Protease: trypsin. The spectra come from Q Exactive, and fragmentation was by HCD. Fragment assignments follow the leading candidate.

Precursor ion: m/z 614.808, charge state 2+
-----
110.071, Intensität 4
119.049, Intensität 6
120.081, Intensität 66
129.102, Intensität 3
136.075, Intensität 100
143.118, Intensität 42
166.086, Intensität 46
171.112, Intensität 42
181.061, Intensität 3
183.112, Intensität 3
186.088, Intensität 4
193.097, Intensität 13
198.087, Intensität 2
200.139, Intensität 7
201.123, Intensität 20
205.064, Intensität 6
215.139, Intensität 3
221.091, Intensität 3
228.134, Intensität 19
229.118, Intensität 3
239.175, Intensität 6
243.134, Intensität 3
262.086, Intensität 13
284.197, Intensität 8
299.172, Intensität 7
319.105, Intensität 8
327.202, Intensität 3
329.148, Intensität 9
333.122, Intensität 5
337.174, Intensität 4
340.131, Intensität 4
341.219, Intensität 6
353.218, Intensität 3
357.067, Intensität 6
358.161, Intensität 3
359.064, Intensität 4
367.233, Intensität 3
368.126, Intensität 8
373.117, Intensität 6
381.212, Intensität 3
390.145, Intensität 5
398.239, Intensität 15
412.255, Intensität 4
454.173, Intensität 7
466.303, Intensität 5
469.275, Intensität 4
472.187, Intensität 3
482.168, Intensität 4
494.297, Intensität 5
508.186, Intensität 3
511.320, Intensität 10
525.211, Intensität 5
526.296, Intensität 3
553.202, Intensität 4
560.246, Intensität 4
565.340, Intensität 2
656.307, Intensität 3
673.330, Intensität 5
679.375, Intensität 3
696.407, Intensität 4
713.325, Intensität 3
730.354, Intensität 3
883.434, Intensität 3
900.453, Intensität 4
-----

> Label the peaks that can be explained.
- 166.086: y1
- 329.148: y2
- 171.112: b2
- 284.197: b3
- 398.239: b4
- 511.320: b5
- 696.407: b7
- 900.453: b9
- 381.212: b4-17
- 494.297: b5-17
- 565.340: b6-17
- 679.375: b7-17
- 883.434: b9-17
- 143.118: a2
- 186.088: int AN
- 193.097: int GY-28
- 200.139: int LN-28
- 205.064: int M(+15.99)G
- 221.091: int GY
- 228.134: int LN
- 262.086: int NM(+15.99)
- 299.172: int NIA
- 319.105: int NM(+15.99)G
- 327.202: int VLN
- 333.122: int ANM(+15.99)
- 341.219: int LNI
- 368.126: int M(+15.99)GY
- 390.145: int ANM(+15.99)G
- 412.255: int LNIA
- 482.168: int NM(+15.99)GY
- 120.081: Imm-F
- 136.075: Imm-Y

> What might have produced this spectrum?
AVLNIANM(+15.99)GYF
Reliability: 0.99
Other possibilities: none close

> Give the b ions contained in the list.
b2, b3, b4, b5, b7 and b9.

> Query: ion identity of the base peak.
For m/z 136.075, the assignment is Imm-Y: the immonium ion of tyrosine.

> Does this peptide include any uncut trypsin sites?
Zero missed sites.